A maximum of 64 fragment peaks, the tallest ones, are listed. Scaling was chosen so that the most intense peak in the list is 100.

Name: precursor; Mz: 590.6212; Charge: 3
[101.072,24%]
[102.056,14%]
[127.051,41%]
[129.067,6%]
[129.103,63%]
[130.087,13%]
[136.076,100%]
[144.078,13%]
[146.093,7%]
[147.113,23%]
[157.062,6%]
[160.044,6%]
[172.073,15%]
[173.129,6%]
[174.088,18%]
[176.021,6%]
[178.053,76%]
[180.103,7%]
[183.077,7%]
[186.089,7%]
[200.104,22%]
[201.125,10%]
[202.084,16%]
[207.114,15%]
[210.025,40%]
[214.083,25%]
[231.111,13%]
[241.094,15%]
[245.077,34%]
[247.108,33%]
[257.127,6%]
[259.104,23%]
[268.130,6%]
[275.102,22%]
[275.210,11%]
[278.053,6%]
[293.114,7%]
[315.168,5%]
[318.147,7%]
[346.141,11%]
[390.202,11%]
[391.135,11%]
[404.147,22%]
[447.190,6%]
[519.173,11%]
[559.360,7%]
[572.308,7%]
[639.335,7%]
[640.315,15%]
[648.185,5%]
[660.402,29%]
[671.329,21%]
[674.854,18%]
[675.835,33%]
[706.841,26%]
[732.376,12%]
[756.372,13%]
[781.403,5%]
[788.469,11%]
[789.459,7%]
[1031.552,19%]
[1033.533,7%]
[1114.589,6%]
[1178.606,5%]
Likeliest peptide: [Carbamidomethyl]-NSVAYM[Oxidation]DQQTGNLKK (confidence 85%) or other (confidence 15%)
Chemical formula: C73H120N22O27S; Calculated mass: 1768.8414 Da; Mass error: +0.2 ppm; Explained intensity: 42%
Fragment matches:
imm(Y)	136.076
y1-H2O	129.103
y6	660.402
y12(2+)	706.841
imm(Q)	101.072
b2	259.104
y1	147.113
y11(2+)	671.329
y9	1031.552
y12-CH4SO(2+)	674.854
b1	172.073
b2-H2O	241.094
y1-NH3	130.087
y13(2+)	756.372
a2	231.111
a1	144.078
y7	788.469
y2	275.210
y5	559.360
y10-CH4SO	1114.589
y10	1178.606

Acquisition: The peptides result from digestion with trypsin. The spectra were recorded on Q Exactive.